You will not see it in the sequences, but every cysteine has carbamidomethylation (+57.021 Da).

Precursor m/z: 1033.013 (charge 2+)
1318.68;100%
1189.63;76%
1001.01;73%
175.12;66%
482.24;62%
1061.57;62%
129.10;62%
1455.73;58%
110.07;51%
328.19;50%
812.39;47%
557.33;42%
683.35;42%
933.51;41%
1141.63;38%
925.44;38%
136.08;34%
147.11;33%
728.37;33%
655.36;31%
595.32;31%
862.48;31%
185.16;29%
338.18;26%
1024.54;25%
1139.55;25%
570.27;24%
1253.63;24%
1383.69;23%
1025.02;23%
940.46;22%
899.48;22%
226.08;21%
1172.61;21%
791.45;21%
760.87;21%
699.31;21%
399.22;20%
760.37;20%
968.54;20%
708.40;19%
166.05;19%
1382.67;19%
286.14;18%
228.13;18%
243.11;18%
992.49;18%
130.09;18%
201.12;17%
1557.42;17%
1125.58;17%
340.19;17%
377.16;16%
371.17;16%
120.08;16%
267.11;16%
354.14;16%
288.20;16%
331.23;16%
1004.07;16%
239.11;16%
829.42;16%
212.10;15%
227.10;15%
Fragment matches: {"175.12": "y1", "338.18": "y2", "482.24": "y4", "595.32": "y5", "708.40": "y6", "1125.58": "y10", "1253.63": "y11", "1382.67": "y12", "760.37": "y13++", "328.19": "b3", "399.22": "b4", "683.35": "b6", "812.39": "b7", "940.46": "b8", "1139.55": "b10", "862.48": "y8-CH4SO", "933.51": "y9-CH4SO", "1061.57": "y10-CH4SO", "1189.63": "y11-CH4SO", "1318.68": "y12-CH4SO", "1455.73": "y13-CH4SO", "728.37": "y13-CH4SO++", "185.16": "a2", "655.36": "a6", "1001.01": "precursor-CH4SO++", "286.14": "int VDA", "110.07": "immonium H", "120.08": "immonium F", "136.08": "immonium Y", "760.87": "y13++ isotope"}
Matches:
1. IVDAFHEQQAAM(ox)IIGSYR (confidence 99%)
Modifications: oxidation on M12; Chemical formula: C91H141N25O28S; Theoretical neutral mass: 2064.0099 Da; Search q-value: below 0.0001; Precursor neutral mass: 2064.011 Da

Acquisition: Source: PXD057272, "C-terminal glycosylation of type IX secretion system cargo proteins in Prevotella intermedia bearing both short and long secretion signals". Organism of origin: Prevotella intermedia ATCC 25611 = DSM 20706. Recorded for this sample: strain: ATCC 25611; medium: brain-heart infusion and tryptic soy broth with hemin, vitamin K and cysteine; time: 24 h growth. Peptides were produced with trypsin as the protease. Instrument = Orbitrap Fusion Lumos.